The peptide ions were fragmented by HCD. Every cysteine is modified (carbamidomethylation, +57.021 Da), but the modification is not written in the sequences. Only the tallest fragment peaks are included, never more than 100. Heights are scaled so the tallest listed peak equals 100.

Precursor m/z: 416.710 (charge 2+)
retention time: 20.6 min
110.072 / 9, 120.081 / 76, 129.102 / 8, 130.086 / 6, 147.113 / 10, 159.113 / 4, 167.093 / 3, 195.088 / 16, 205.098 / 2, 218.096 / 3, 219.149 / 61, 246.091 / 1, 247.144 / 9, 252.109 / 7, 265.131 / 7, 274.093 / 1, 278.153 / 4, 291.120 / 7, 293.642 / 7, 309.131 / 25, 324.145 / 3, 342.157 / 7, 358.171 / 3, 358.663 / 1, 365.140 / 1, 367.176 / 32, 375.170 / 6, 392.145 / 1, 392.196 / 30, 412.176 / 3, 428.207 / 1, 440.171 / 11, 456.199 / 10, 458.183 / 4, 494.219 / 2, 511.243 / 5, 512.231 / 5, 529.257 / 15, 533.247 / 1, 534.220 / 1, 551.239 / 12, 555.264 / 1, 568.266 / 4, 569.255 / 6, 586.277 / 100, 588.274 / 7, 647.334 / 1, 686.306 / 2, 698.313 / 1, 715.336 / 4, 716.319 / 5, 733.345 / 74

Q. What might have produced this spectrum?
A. VFGHNMK, probability 99%

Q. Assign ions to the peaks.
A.
147.113 y1
278.153 y2
392.196 y3
529.257 y4
265.131 y4²⁺
586.277 y5
293.642 y5²⁺
733.345 y6
367.176 y6²⁺
247.144 b2
555.264 b5
686.306 b6
129.102 y1-H2O
130.086 y1-NH3
375.170 y3-NH3
511.243 y4-H2O
512.231 y4-NH3
569.255 y5-NH3
716.319 y6-NH3
358.663 y6-NH3²⁺
219.149 a2
167.093 internal-GH-CO
195.088 internal-GH
205.098 internal-FG
218.096 internal-NM-CO
246.091 internal-NM
252.109 internal-HN
309.131 internal-GHN
342.157 internal-FGH
440.171 internal-GHNM
456.199 internal-FGHN
110.072 immonium H
120.081 immonium F

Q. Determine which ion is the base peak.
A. The identity of the m/z 586.277 peak is y5: the last 5 residues (GHNMK), charge 1+.

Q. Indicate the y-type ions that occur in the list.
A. y1, y2, y3, y4, y5 and y6.

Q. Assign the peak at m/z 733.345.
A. The ion observed at m/z 733.345 is y6. It represents the last 6 residues (FGHNMK), charge 1+.

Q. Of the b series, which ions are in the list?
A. b2, b5 and b6.